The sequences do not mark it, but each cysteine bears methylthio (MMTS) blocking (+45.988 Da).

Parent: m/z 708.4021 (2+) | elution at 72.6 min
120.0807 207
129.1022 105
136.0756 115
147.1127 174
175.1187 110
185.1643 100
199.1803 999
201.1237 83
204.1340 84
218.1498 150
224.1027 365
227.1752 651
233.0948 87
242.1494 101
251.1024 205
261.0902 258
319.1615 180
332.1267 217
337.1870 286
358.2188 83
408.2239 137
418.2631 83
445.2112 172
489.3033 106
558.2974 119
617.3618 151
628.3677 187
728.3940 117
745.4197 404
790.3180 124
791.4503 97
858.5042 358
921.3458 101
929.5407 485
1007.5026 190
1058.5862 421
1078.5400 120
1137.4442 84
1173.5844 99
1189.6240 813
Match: IIMEAIQQATVAK
Confidence: confident
Explained intensity: 69%; Bonds covered: 10 of 12; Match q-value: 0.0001; From protein: Polyribonucleotide nucleotidyltransferase 1, mitochondrial (Pnpt1, G3V6G7); Protein positions: 570-582; Taxon: Rattus norvegicus; Residues the ladder does not order: T10-V11
Peaks accounted for: [(129.10, "y1-18"), (147.11, "y1"), (199.18, "a2"), (201.12, "y2-17"), (218.15, "y2"), (227.18, "b2"), (233.09, "internal-ME-28"), (242.15, "internal-IQ"), (261.09, "internal-ME"), (332.13, "internal-MEA"), (358.22, "b3"), (418.26, "y4"), (445.21, "internal-IMEA"), (489.30, "y5"), (558.30, "b5"), (617.36, "y6"), (728.39, "y7-17"), (745.42, "y7"), (858.50, "y8"), (929.54, "y9"), (1058.59, "y10"), (1189.62, "y11")]

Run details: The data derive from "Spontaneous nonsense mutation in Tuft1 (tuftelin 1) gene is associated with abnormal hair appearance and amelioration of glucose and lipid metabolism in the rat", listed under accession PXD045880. The sample was taken from Rattus norvegicus. Conditions of this sample: strain: BXH6 recombinant inbred; material: liver; genotype: Tuft1 nonsense mutant. Digestion enzyme: trypsin. The measurements used Orbitrap Exploris 480 as the mass spectrometer and HCD for fragmentation.